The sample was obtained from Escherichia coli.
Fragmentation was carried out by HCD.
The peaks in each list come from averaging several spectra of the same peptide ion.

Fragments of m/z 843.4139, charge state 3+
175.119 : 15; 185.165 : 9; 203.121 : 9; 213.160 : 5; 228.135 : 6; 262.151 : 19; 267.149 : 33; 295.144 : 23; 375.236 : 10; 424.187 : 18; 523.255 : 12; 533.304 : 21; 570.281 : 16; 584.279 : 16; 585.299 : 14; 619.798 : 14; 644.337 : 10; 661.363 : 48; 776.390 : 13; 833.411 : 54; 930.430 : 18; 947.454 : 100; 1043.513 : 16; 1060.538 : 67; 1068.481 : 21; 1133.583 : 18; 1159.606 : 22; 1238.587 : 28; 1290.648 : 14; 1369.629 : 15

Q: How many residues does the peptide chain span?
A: 23 residues long.

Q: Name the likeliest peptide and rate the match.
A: FFEVMKGDNVAMVINGDQGTISR
Certainty: 0.99

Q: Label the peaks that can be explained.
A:
mz,ion
175.119,y1
262.151,y2
375.236,y3
533.304,y5
661.363,y6
776.390,y7
833.411,y8
947.454,y9
1060.538,y10
1159.606,y11
1290.648,y12
295.144,b2
424.187,b3
523.255,b4
1068.481,b9
584.279,b10²⁺
1238.587,b11
619.798,b11²⁺
1369.629,b12
644.337,y6-NH3
930.430,y9-NH3
1043.513,y10-NH3
185.165,int(VI-CO)
213.160,int(VI)
228.135,int(IN)

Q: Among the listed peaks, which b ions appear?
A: b2, b3, b4, b9, b10, b11 and b12.

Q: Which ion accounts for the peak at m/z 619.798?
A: That's b11²⁺ at m/z 619.798, in other words the first 11 residues (FFEVMKGDNVA), charge 2+.

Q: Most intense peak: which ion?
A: For m/z 947.454, the assignment is y9: the last 9 residues (NGDQGTISR), charge 1+.

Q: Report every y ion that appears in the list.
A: y1, y2, y3, y5, y6, y7, y8, y9, y10, y11 and y12.